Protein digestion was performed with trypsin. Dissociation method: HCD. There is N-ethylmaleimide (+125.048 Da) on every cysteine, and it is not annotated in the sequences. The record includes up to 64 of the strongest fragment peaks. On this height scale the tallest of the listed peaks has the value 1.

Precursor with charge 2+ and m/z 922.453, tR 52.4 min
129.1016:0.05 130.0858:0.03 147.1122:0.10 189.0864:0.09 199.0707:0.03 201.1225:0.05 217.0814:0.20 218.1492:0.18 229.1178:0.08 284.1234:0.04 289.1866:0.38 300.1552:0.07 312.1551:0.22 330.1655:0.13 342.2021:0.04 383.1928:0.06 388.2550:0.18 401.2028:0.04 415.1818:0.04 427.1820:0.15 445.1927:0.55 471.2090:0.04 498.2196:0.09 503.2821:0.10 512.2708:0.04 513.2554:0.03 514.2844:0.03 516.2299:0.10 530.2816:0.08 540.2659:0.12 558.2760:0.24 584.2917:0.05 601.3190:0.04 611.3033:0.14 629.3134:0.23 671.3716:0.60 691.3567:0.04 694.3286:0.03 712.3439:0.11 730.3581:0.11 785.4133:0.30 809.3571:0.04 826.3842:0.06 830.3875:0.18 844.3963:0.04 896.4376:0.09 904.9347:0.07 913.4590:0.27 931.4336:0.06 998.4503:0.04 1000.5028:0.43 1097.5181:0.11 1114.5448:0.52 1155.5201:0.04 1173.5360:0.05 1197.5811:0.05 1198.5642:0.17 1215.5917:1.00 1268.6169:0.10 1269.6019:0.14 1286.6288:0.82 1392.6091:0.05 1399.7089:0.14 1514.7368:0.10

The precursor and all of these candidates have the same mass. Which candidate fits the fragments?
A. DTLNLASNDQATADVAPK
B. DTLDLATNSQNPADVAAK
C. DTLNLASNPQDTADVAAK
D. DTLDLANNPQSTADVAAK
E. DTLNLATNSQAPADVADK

The peptide is DTLDLATNSQNPADVAAK (B).

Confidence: 99%
Interpreted peaks:
  147.1122 y1 +K
  218.1492 y2 +A
  289.1866 y3 +A
  388.2550 y4 +V
  503.2821 y5 +D
  671.3716 y7 +PA
  785.4133 y8 +N
  1000.5028 y10 +SQ
  1114.5448 y11 +N
  1215.5917 y12 +T
  1286.6288 y13 +A
  1399.7089 y14 +L
  1514.7368 y15 +D
  217.0814 b2 +DT
  330.1655 b3 +L
  445.1927 b4 +D
  558.2760 b5 +L
  629.3134 b6 +A
  730.3581 b7 +T
  844.3963 b8 +N
  931.4336 b9 +S
  1173.5360 b11 +QN
  129.1016 y1-H2O
  130.0858 y1-NH3
  201.1225 y2-NH3
  896.4376 y9-NH3
  1097.5181 y11-NH3
  1197.5811 y12-H2O
  1198.5642 y12-NH3
  1268.6169 y13-H2O
  1269.6019 y13-NH3
  691.3567 y14-H2O²⁺
  199.0707 b2-H2O
  312.1551 b3-H2O
  427.1820 b4-H2O
  540.2659 b5-H2O
  611.3033 b6-H2O
  712.3439 b7-H2O
  826.3842 b8-H2O
  1155.5201 b11-H2O
  189.0864 a2
  530.2816 a5
  601.3190 a6
  229.1178 internal LD
  284.1234 internal PAD
  300.1552 internal DLA
  342.2021 internal LDL
  383.1928 internal PADV
  401.2028 internal DLAT